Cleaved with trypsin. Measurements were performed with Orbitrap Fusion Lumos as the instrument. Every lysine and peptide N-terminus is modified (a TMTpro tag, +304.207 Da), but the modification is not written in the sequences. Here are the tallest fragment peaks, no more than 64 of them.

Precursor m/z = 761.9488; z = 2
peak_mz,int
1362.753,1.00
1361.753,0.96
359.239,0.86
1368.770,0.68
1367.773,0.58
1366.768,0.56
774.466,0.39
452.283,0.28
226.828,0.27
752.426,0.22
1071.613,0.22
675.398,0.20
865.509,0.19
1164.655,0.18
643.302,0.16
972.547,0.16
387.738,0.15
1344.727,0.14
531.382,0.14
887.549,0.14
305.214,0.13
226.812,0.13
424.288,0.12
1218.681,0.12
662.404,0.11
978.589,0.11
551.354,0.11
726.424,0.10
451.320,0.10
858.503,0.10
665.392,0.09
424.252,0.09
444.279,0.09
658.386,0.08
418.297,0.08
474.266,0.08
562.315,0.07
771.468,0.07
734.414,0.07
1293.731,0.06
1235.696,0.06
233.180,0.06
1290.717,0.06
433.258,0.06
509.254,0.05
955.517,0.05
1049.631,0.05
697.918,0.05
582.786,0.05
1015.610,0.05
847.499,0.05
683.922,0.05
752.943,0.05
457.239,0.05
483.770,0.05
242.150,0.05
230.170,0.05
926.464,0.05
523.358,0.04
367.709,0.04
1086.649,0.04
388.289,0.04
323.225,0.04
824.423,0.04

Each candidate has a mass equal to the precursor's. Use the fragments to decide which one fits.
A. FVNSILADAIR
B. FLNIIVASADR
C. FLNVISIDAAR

FVNSILADAIR, labeled A. b and y ion matches: 16 for A, 2 for B and 3 for C.

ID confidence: confident
Peak assignments:
- 305.214: intact tag
- 359.239: y3+
- 424.288: a1+
- 452.283: b1+
- 457.239: y4-NH3+
- 474.266: y4+
- 523.358: a2+
- 551.354: b2+
- 658.386: y6+
- 665.392: b3+
- 734.414: b4-H2O+
- 752.426: b4+
- 752.943: precursor-H2O++
- 771.468: y7+
- 847.499: b5-H2O+
- 858.503: y8+
- 865.509: b5+
- 955.517: y9-NH3+
- 972.547: y9+
- 978.589: b6+
- 1049.631: b7+
- 1071.613: y10+
- 1164.655: b8+
- 1235.696: b9+